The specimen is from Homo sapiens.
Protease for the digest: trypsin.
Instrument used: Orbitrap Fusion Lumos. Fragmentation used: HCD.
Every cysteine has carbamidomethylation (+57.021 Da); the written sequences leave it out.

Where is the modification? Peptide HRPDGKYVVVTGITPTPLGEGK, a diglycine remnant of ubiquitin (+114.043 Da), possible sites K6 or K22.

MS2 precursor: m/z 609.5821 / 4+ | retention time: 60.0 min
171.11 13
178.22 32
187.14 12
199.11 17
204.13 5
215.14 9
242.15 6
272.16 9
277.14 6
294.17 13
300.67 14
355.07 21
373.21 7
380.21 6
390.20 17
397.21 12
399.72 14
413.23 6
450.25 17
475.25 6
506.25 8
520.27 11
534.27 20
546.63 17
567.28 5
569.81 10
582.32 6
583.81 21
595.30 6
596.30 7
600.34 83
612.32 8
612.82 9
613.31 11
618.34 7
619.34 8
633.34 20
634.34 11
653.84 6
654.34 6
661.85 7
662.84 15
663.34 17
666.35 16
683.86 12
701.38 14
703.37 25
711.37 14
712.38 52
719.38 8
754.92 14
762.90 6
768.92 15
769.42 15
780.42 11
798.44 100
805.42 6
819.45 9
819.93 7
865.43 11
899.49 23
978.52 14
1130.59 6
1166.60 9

For y6 at 600.34, b12 2+ at 712.38 and y8 at 798.44, K6 gives a match and placement on K22 gives none. The site turns out to be K6: HRPDGK(gg)YVVVTGITPTPLGEGK.

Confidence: firm
Assignments: 171.11 is internal GI | 187.14 is internal IT-CO | 199.11 is internal TP | 204.13 is y2 | 215.14 is internal IT | 272.16 is internal TGI | 277.14 is b2-NH3 | 294.17 is b2 | 300.67 is y6 2+ | 373.21 is b3-H2O | 390.20 is y4 | 397.21 is internal TPTP | 399.72 is y8 2+ | 450.25 is y9 2+ | 475.25 is b12 3+ | 506.25 is b4 | 534.27 is b8 2+ | 546.63 is b14 3+ | 582.32 is y6-H2O | 583.81 is b9 2+ | 600.34 is y6 | 633.34 is b10 2+ | 683.86 is b11 2+ | 701.38 is y7 | 703.37 is b12-H2O 2+ | 712.38 is b12 2+ | 768.92 is b13 2+ | 769.42 is b13 2+ M+1 | 780.42 is y8-H2O | 798.44 is y8 | 805.42 is b6 | 819.45 is b14 2+ | 899.49 is y9 | 1166.60 is b9